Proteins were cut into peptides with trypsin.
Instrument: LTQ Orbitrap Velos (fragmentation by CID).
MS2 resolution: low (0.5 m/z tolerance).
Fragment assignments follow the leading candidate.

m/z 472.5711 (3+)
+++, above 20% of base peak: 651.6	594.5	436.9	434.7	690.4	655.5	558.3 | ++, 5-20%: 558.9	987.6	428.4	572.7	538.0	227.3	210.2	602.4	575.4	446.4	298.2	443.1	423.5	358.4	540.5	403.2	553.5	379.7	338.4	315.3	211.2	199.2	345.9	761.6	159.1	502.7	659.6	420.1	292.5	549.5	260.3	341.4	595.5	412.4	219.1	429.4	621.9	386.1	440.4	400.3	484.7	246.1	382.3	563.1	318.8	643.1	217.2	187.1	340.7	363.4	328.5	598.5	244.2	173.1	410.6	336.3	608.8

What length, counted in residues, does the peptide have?
Length: 12 residues.

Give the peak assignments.
- y2, 260.3
- y3, 446.4
- y4, 575.4
- y5, 690.4
- y5^2+, 345.9
- y6, 761.6
- y8, 987.6
- y10^2+, 651.6
- b6, 655.5
- b6^2+, 328.5
- y3-18, 428.4
- y7-18^2+, 436.9
- y9-18^2+, 549.5
- b8-18^2+ or b4-17, 412.4
- y9^2+ or y4-17, 558.3
- imm(W), 159.1

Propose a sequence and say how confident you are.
{"GGWKPEADEWLK": "99%"}

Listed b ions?
b6.